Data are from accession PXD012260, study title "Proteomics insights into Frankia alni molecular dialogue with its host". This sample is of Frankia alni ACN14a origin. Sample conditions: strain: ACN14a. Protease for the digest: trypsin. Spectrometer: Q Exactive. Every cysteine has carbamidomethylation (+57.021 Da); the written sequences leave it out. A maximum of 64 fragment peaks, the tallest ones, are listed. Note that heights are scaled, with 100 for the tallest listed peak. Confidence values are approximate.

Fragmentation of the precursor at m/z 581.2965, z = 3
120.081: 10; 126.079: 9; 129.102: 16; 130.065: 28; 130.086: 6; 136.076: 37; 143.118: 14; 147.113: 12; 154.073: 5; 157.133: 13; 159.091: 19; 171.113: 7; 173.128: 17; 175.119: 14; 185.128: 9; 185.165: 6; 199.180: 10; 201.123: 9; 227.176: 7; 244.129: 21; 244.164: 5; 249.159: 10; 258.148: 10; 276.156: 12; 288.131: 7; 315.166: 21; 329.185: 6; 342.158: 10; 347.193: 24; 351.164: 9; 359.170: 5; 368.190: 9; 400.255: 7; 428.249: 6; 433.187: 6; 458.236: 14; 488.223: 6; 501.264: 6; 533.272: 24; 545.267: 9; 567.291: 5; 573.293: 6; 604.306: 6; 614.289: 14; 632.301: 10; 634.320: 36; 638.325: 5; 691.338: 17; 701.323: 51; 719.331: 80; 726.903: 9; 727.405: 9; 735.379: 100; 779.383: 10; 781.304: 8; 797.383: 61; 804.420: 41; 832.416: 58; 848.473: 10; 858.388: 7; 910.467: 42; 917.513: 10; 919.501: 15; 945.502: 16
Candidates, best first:
* RTAESSSILYTWAEK, probability 0.99
Modified residues: none; Chemical formula: C77H120N20O26; Backbone bonds with an ion: 11 of 14; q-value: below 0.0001; Organism: Frankia alni
Fragment ions: b(7) (719.331) | y(6) (797.383) | b(8) (832.416) | b(7)-H2O (701.323) | y(7) (910.467) | a(8) (804.420) | Imm-Y (136.076) | y(5) (634.320) | y(3) (347.193) | y(4) (533.272) | Imm-W (159.091) | a(7) (691.338) | int. SI-CO (173.128) | y(1)-H2O (129.102) | b(9) (945.502) | b(4) (458.236) | b(6)-H2O (614.289) | y(1) (147.113) | y(2) (276.156) | b(6) (632.301) | int. IL-CO (199.180) | y(2)-H2O (258.148) | b(7)-H2O++ (351.164) | int. SI (201.123) | b(5) (545.267) | int. IL (227.176) | y(1)-NH3 (130.086) | y(3)-H2O (329.185) | a(6) (604.306) | int. TWA (359.170)